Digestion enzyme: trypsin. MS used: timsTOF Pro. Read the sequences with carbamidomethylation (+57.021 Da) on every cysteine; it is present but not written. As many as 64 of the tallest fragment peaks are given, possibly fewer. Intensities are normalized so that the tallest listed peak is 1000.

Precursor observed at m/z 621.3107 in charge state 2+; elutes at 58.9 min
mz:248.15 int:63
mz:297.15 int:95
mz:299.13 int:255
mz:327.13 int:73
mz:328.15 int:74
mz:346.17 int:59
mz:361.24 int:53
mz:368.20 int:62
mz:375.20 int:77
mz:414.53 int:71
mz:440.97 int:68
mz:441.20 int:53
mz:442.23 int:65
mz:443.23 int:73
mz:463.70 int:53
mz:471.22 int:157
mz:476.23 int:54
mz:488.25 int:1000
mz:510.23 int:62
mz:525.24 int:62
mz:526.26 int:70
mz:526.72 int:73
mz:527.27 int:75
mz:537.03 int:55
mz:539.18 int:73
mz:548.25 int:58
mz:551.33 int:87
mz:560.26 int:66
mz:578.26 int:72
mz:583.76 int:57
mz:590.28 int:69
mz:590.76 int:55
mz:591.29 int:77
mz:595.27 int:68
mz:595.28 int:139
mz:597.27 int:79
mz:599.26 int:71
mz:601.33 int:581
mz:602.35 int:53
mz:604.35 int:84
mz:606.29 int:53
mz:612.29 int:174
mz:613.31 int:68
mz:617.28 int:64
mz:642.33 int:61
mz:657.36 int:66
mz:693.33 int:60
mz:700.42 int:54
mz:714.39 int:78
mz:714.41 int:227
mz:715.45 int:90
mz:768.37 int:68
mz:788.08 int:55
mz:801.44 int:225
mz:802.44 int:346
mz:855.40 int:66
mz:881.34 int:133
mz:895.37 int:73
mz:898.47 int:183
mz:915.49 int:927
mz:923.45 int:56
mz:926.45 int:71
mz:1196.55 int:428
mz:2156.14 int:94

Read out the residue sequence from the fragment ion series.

The uncharged mass of the precursor at m/z 621.3107 (2+) is 1240.607 Da.

y series, read from the C-terminus, starting from water plus a proton (19.018):
y? 488.25: +469.23 = a stretch of undetermined residues
y? 601.33: +113.08 = L/I
y? 714.41: +113.08 = L/I
y? 801.44: +87.03 = S
y? 915.49: +114.05 = N
What is left from the last y ion to MH+: 326.12 = perhaps Y + Y

These singly charged ions give only part of the sequence: {326.12}NSLL{469.23}. L is written for L/I.

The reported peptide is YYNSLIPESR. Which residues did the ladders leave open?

326.12 Da is YY, whose residues add up to 326.127.
469.23 Da is PESR, whose residues add up to 469.228.
Peptide mass: 1240.609 Da (calculated).

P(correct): 0.99
Annotated peaks:
* 488.25 = y4
* 601.33 = y5
* 714.41 = y6
* 801.44 = y7
* 915.49 = y8
* 327.13 = b2
* 471.22 = y4-NH3
* 898.47 = y8-NH3
* 299.13 = a2